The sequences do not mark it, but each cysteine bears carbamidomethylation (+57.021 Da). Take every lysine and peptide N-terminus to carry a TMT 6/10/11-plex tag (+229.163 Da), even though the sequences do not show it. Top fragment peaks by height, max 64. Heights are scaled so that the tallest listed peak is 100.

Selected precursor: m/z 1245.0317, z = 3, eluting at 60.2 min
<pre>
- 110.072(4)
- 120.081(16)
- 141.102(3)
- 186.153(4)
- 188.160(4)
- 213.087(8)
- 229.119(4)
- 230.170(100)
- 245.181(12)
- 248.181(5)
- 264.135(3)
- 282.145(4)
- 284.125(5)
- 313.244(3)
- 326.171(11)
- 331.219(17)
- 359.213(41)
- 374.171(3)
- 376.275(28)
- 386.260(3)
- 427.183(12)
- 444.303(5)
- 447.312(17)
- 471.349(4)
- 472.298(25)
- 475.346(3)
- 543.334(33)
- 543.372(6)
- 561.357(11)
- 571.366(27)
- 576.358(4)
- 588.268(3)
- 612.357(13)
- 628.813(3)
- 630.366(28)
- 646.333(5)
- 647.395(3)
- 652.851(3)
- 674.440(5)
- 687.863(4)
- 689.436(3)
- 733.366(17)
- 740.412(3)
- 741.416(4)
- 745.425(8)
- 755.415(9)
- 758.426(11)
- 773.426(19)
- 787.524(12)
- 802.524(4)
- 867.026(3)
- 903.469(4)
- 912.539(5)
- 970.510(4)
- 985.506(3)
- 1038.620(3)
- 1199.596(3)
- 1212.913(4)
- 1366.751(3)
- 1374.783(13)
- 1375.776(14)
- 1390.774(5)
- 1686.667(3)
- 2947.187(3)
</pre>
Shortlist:
1. ELASQPDVDGFLVGGASLKP(+15.99)EFVDIINAK (uncertain)
Peak identities: 120.081 = F immonium, 213.087 = internal PD, 229.119 = internal DI, 230.170 = whole tag, 331.219 = a1, 359.213 = b1, 376.275 = y1, 427.183 = internal PDVD, 444.303 = a2, 447.312 = y2, 471.349 = internal LK, 472.298 = b2, 543.334 = b3, 561.357 = y3, 612.357 = b4-H2O, 630.366 = b4, 674.440 = y4, 740.412 = b5-H2O, 758.426 = b5, 787.524 = y5, 970.510 = b7, 1390.774 = y10

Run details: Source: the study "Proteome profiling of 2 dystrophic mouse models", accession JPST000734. Sample origin: Mus musculus. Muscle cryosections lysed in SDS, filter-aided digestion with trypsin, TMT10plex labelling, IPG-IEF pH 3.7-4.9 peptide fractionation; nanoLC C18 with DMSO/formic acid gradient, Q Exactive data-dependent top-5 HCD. Experimental condition: strain: C57BL/6 background; material: tibialis anterior muscle; health: mixed: healthy and Duchenne muscular dystrophy models; multiplexed genotypes: wild type, mdx, mdx52 (3 mice each); fraction: IEF fraction 23. Digestion enzyme: trypsin. Fragmentation was carried out by HCD, with Q Exactive as the instrument.